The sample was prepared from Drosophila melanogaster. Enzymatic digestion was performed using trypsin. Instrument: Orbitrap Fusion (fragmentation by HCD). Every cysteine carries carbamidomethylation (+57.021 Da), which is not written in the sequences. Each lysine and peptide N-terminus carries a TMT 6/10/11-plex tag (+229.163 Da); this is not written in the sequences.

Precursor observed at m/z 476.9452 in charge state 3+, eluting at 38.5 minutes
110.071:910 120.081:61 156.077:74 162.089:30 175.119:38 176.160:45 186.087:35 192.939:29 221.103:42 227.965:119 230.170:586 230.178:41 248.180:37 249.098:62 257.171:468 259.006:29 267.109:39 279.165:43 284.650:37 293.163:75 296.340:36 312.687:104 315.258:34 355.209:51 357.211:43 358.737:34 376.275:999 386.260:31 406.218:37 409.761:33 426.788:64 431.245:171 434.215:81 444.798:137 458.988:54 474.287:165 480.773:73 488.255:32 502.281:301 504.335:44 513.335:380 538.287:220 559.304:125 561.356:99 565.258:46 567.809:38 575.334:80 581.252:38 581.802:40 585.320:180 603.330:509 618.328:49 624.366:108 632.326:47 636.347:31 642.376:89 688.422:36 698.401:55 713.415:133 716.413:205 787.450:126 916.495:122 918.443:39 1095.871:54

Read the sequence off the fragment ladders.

The precursor is at m/z 476.9452, its charge is 3+, and its neutral mass is 1427.814 Da.

From a start of water plus a proton (19.018), the y ions read from the C-terminal end:
y1 376.275: +357.257 = K(+229.16)
y2 513.335: +137.060 = H
y3 642.376: +129.041 = a gap consistent with E
y4 713.415: +71.039 = A
Beyond the last y ion, up to the whole peptide (MH+): 715.41 = a gap that this step does not resolve

b fragments, read from the N-terminus, starting with one proton (1.007):
b2 431.245: +430.238 = maybe N + S, after taking off the terminal +229.16; order not shown
b3 502.281: +71.036 = A
b4 603.330: +101.049 = T
b5 716.413: +113.083 = L/I
b6 787.450: +71.037 = A
b7 916.495: +129.045 = a gap consistent with E
Delta (MH+ - H2O - last b): 494.32 = maybe H + K(+229.16); order not shown

Result: <430.238>ATLA<129.045>HK, incomplete where a mass is shown. L = Leu or Ile.

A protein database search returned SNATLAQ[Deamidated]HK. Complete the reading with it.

Gap 430.238 -> [TMT6plex]-SN (430.238)
Gap 129.045 -> Q[Deamidated] (129.043)
The whole peptide comes to 1427.814 Da, against 1427.814 measured.

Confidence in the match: near certain
Labelled peaks: 376.275 -> y1 | 513.335 -> y2 | 257.171 -> y2²⁺ | 642.376 -> y3 | 713.415 -> y4 | 357.211 -> y4²⁺ | 431.245 -> b2 | 502.281 -> b3 | 603.330 -> b4 | 716.413 -> b5 | 787.450 -> b6 | 916.495 -> b7 | 624.366 -> y3-H2O | 585.320 -> b4-H2O | 698.401 -> b5-H2O | 474.287 -> a3 | 575.334 -> a4 | 688.422 -> a5 | 186.087 -> internal NA | 267.109 -> internal Q[Deamidated]H | 110.071 -> imm H | 230.170 -> tag ion